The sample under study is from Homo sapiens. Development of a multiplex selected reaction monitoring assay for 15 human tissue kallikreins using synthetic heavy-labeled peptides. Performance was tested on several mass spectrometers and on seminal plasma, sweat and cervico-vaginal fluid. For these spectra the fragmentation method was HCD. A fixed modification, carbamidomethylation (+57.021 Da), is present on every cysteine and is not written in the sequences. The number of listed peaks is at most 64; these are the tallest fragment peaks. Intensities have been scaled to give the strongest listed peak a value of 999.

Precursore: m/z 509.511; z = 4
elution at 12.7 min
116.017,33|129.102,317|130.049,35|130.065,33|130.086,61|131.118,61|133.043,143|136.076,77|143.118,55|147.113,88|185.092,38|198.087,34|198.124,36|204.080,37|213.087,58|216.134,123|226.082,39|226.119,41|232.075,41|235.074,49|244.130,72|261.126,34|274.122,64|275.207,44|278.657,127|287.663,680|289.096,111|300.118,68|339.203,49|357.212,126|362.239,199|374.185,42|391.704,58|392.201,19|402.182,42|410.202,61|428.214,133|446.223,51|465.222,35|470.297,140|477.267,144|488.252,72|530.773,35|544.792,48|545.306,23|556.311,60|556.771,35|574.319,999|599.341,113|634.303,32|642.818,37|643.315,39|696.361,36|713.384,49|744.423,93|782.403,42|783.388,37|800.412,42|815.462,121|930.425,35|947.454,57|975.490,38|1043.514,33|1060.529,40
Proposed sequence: KDLLENSM[+15.9949]LCAGIPDSKK
Confidence in the match: 0.99
Molecular formula: C85H147N23O30S2
Monoisotopic mass: 2034.0126 Da
Taxon: Homo sapiens
Observed mass: 2034.015 Da
Residues whose order the peaks leave open: K1-D2, G12-I13
Annotated peaks: 129.102 -> y1-H2O | 130.086 -> y1-NH3 | 133.043 -> imm C(cam) | 147.113 -> y1 | 185.092 -> internal-PD-CO | 204.080 -> internal-CA-CO | 213.087 -> internal-PD | 216.134 -> a2 | 226.119 -> b2-H2O | 232.075 -> internal-CA | 235.074 -> internal-SM[+15.9949] | 244.130 -> b2 | 261.126 -> internal-M[+15.9949]L | 274.122 -> internal-LC | 275.207 -> y2 | 278.657 -> y5-H2O++ | 287.663 -> y5++ | 289.096 -> internal-CAG | 300.118 -> internal-PDS | 339.203 -> b3-H2O | 357.212 -> b3 | 362.239 -> y3 | 391.704 -> b7-H2O++ | 392.201 -> b7-NH3++ | 402.182 -> internal-LCAG | 428.214 -> internal-PDSK | 465.222 -> b8-H2O++ | 470.297 -> b4 | 477.267 -> y4 | 488.252 -> y9++ | 530.773 -> b9++ | 544.792 -> y10++ | 556.311 -> y5-H2O | 574.319 -> y5 | 599.341 -> b5 | 696.361 -> b6-NH3 | 713.384 -> b6 | 744.423 -> y7 | 782.403 -> b7-H2O | 783.388 -> b7-NH3 | 800.412 -> b7 | 815.462 -> y8 | 930.425 -> b8-NH3 | 947.454 -> b8 | 975.490 -> y9 | 1043.514 -> b9-NH3 | 1060.529 -> b9